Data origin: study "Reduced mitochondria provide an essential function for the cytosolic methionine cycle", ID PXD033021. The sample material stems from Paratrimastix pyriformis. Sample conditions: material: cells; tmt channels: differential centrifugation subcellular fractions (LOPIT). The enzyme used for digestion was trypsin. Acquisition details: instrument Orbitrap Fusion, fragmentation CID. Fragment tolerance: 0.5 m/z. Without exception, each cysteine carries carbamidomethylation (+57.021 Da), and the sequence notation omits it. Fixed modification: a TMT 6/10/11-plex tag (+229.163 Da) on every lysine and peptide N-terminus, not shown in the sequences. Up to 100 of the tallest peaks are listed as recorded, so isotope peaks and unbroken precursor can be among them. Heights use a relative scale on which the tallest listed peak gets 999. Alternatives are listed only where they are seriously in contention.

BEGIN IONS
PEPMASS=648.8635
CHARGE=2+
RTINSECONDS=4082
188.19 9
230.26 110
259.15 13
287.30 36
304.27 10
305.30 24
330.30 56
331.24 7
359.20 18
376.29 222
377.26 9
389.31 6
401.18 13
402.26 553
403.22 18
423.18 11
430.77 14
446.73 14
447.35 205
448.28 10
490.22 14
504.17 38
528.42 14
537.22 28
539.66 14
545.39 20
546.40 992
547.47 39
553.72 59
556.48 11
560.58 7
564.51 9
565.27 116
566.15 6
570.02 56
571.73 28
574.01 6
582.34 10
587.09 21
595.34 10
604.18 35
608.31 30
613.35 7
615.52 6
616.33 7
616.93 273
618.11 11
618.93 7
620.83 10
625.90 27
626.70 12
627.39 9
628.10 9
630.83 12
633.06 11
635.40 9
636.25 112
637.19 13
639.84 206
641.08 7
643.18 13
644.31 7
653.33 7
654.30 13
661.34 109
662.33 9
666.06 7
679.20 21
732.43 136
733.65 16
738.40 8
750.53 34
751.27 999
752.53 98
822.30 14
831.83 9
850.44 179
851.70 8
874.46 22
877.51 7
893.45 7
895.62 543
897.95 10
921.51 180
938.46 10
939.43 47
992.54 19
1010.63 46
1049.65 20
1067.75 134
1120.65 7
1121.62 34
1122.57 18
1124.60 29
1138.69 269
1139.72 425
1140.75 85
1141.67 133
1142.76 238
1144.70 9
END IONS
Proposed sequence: GDYADVAK
Est. probability: 99%
Mods: only the fixed ones
Formula: C52[13C]8H95N11[15N]2O18
Monoisotopic mass: 1295.7127 Da
Share of listed intensity explained: 63%
Bonds covered: 7 of 7
Observed mass: 1295.712 Da
Order taken from the database: none
Interpreted peaks:
mz,ion
376.29,y1
447.35,y2
546.40,y3
661.34,y4
732.43,y5
895.62,y6
1010.63,y7
287.30,b1
402.26,b2
565.27,b3
636.25,b4
751.27,b5
850.44,b6
921.51,b7
537.22,a3
608.31,a4
639.84,p-H2O++
377.26,y1 13C
403.22,b2 13C
448.28,y2 13C
547.47,y3 13C
566.15,b3 13C
637.19,b4 13C
662.33,y4 13C